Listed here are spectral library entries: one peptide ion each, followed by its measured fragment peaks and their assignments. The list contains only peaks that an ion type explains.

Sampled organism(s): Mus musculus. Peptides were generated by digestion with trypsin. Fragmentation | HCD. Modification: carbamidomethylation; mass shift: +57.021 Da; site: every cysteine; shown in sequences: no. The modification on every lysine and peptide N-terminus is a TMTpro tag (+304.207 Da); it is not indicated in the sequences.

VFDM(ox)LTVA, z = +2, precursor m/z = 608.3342
120.081 13 Imm-F
189.123 15 y2
305.215 6 cleaved tag
376.288 6 a1
404.283 43 b1
410.138 17 int FDM(ox)
551.352 20 b2
666.378 89 b3
749.416 14 b4-CH4SO
813.414 100 b4
862.499 6 b5-CH4SO
898.502 6 a5
926.498 21 b5
1009.535 33 b6-H2O
1027.547 12 b6
Posterior probability: 99%